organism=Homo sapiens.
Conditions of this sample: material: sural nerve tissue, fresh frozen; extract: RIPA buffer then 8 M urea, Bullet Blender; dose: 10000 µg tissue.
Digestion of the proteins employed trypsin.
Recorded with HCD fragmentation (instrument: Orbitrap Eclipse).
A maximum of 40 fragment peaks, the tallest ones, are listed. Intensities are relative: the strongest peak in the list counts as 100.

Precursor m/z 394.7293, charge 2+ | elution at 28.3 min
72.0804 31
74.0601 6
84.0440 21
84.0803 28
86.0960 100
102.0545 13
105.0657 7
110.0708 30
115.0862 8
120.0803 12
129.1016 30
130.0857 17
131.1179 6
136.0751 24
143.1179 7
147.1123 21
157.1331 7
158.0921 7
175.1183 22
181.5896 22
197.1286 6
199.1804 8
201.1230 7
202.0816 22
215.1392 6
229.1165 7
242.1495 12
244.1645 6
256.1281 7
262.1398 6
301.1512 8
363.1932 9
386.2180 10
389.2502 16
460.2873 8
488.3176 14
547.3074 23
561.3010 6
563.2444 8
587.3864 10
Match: LQAITDK
Probability: 95%
Mods: none
Molecular formula: C34H61N9O12
Calculated mass: 787.4440 Da
Measured neutral mass: 787.444 Da
Order not shown by the fragments: L1-Q2, A3-T5
Assignments:
* 74.0601 = imm(T)
* 84.0440 = imm(Q-NH3)
* 84.0803 = imm(K-NH3)
* 86.0960 = imm(L/I)
* 129.1016 = y1-H2O
* 130.0857 = y1-NH3
* 147.1123 = y1
* 242.1495 = b2
* 262.1398 = y2
* 386.2180 = parent-NH3++
* 547.3074 = y5
Likely also present: SNVVITR [z=2] - y1 175.1183, b2 202.0816, b3 301.1512, y3 389.2502, y4 488.3176, y5 587.3864